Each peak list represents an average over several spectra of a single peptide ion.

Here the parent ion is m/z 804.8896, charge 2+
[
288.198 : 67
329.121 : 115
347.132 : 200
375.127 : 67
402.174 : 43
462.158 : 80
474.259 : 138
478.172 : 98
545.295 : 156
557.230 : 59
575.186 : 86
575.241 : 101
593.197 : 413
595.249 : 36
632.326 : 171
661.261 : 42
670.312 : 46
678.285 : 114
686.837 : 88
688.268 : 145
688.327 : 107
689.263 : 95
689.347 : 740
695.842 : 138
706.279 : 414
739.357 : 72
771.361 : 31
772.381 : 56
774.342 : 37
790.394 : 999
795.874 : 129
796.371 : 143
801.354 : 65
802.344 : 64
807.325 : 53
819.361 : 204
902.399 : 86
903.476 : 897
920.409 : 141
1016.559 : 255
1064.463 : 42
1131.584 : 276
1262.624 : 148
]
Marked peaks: 288.198 -> y2 +IR | 474.259 -> y4 +GE | 545.295 -> y5 +A | 632.326 -> y6 +S | 689.347 -> y7 +G | 790.394 -> y8 +T | 903.476 -> y9 +L | 1016.559 -> y10 +I | 1131.584 -> y11 +D | 1262.624 -> y12 +M | 695.842 -> y13++ +Q | 739.357 -> y14++ +S | 347.132 -> b3 +MSQ | 478.172 -> b4 +M | 593.197 -> b5 +D | 706.279 -> b6 +I | 819.361 -> b7 +L | 920.409 -> b8 +T | 1064.463 -> b10 +GS | 772.381 -> y8-H2O | 686.837 -> y13-H2O++ | 329.121 -> b3-H2O | 575.186 -> b5-H2O | 688.268 -> b6-H2O | 801.354 -> b7-H2O | 902.399 -> b8-H2O | 678.285 -> a6 | 795.874 -> prec-H2O++ | 796.371 -> prec-NH3++ | 375.127 -> internal QMD | 462.158 -> internal SQMD | 689.263 -> b6-H2O iso1 | 802.344 -> b7-H2O iso1
Best candidate: MSQMDILTGSAGEIR [near certain]
Calculated mass: 1607.7647 Da; Intensity explained: 93%; Bond coverage: 12 of 14; Residues whose order the peaks leave open: G12-E13, I14-R15

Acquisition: Derived from Zea mays. Fragmentation | CID.